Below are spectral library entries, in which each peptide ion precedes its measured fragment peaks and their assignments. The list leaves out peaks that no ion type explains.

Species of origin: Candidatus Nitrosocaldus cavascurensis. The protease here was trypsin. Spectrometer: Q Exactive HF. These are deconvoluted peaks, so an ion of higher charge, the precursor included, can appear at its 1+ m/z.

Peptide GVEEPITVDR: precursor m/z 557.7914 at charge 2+
> 84.045   3 [imm(E-H2O)]
> 86.097   14 [imm(L/I)]
> 102.055   7 [imm(E)]
> 129.102   52 [a2]
> 157.097   27 [b2]
> 173.128   16 [internal TV-CO]
> 175.119   19 [y1]
> 183.149   5 [internal PI-CO]
> 201.123   9 [internal TV]
> 211.144   3 [internal PI]
> 215.139   2 [internal IT]
> 231.097   3 [internal EE-CO]
> 241.082   6 [internal EE-H2O]
> 258.145   3 [a3]
> 259.092   9 [internal EE]
> 286.140   10 [b3]
> 290.146   4 [y2]
> 312.192   2 [internal PIT]
> 389.213   4 [y3]
> 490.262   16 [y4]
> 603.345   5 [y5]
> 700.398   100 [y6]
> 829.440   14 [y7]
> 940.467   4 [b9]
> 958.483   16 [y8]
Posterior probability: 99%